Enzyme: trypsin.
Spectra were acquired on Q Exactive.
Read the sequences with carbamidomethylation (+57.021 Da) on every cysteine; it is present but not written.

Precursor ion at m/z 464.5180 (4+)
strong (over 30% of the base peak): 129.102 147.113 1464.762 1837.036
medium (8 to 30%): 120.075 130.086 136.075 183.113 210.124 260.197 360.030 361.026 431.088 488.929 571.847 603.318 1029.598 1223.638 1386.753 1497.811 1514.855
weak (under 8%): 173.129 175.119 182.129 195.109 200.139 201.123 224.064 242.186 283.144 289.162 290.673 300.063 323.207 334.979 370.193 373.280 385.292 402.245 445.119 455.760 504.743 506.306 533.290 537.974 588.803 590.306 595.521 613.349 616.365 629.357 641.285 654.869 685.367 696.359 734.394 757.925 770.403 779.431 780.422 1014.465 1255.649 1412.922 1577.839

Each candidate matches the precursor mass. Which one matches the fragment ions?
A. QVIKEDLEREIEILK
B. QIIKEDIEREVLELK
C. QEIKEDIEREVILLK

Choice A, QVIKEDLEREIEILK.

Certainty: 99%
Ion assignments:
y1+ 147.113
y2+ 260.197
y3+ 373.280
y8+ 1029.598
y9++ 571.847
y10++ 629.357
y11+ 1386.753
y12+ 1514.855
y12++ 757.925
y1-H2O+ 129.102
y1-NH3+ 130.086
y2-H2O+ 242.186
y11-NH3++ 685.367
y12-NH3+ 1497.811
b2-H2O+ 210.124
b3-H2O+ 323.207
b5-H2O++ 290.673
b6-NH3+ 696.359
b10-NH3+ 1223.638
b12-H2O+ 1464.762
b13-H2O+ 1577.839
a2+ 200.139